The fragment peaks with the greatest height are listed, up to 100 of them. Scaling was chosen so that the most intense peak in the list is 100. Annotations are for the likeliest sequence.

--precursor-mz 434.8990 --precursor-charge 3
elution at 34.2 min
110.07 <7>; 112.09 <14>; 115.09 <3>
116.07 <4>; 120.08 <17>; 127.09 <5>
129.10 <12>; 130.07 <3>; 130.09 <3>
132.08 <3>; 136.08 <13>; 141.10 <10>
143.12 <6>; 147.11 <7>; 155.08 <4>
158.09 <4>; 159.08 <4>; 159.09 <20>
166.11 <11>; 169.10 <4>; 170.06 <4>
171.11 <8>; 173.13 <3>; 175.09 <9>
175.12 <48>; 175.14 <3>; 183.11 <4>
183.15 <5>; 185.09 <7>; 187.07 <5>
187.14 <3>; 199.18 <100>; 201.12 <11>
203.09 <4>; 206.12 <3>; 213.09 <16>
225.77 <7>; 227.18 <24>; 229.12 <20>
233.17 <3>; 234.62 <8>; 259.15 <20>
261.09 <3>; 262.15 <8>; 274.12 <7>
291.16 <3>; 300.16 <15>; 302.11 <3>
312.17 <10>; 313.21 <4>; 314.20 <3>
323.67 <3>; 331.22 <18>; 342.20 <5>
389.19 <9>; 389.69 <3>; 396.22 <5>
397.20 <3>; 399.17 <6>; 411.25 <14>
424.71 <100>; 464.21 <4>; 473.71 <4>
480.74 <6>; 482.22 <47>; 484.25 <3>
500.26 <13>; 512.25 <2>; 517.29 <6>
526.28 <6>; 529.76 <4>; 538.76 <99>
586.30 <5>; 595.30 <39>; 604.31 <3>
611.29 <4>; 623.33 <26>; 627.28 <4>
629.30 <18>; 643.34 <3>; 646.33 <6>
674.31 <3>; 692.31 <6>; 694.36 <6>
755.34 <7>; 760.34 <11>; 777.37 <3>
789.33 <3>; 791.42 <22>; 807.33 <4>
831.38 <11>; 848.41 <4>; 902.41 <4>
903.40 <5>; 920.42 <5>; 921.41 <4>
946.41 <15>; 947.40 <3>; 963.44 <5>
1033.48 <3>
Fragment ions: 175.12 y(1) | 331.22 y(2) | 166.11 y(2)++ | 517.29 y(4) | 259.15 y(4)++ | 646.33 y(5) | 323.67 y(5)++ | 777.37 y(6) | 389.19 y(6)++ | 848.41 y(7) | 424.71 y(7)++ | 963.44 y(8) | 482.22 y(8)++ | 538.76 y(9)++ | 595.30 y(10)++ | 227.18 b(2) | 158.09 y(1)-NH3 | 313.21 y(2)-H2O | 314.20 y(2)-NH3 | 500.26 y(4)-NH3 | 629.30 y(5)-NH3 | 760.34 y(6)-NH3 | 831.38 y(7)-NH3 | 946.41 y(8)-NH3 | 473.71 y(8)-NH3++ | 529.76 y(9)-H2O++ | 586.30 y(10)-H2O++ | 199.18 a(2) | 159.08 internal DA-CO | 175.09 internal AM-CO | 187.07 internal DA | 201.12 internal LD-CO | 203.09 internal AM | 229.12 internal LD | 261.09 internal ME | 300.16 internal LDA | 342.20 internal LLD | 112.09 Imm-R-NH3
Interpretation: LLLDAMEGERR 99%
Error: -0.8 ppm; Bonds covered: 9 of 10; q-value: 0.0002; Residues the ladder does not order: G8-E9

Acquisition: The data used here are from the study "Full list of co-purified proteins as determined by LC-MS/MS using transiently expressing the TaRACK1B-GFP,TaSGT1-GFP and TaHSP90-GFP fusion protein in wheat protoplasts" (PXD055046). Organism: Triticum aestivum. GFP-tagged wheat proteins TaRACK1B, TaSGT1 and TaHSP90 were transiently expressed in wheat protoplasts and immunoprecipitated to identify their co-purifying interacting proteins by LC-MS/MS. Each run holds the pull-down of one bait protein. Experimental condition: material: protoplasts; genotype: transient expression of TaSGT1-GFP; treatment: bait TaSGT1-GFP; time: 16 h after transfection; extract: immunoprecipitation eluate. Digestion of the proteins employed trypsin. Fragmentation was carried out by HCD.